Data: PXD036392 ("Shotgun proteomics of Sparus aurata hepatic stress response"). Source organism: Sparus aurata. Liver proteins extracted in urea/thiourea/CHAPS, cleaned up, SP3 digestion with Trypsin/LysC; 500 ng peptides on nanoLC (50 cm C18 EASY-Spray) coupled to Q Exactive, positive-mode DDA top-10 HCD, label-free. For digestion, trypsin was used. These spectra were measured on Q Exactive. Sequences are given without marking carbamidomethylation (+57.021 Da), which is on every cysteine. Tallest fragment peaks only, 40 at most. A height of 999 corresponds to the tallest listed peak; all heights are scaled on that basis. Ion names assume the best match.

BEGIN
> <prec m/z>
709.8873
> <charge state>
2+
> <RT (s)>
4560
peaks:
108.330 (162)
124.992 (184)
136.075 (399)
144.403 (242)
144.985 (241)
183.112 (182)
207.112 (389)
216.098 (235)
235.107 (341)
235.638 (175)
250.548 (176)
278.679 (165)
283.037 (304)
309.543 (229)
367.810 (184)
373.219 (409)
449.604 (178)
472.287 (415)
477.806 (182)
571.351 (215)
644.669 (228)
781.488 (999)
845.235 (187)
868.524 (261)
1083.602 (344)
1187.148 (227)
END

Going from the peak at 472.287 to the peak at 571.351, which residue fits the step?
Subtraction gives 99.064, which matches the residue mass of valine (V) (99.068).

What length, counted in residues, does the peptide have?
Its length is 13 residues.

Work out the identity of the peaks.
207.112 a2 | 216.098 internal TN | 235.107 b2 | 373.219 y3 | 472.287 y4 | 571.351 y5 | 781.488 y7 | 868.524 y8 | 1083.602 y10

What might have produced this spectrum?
SFTNTSPLVVPTR - firm, 99%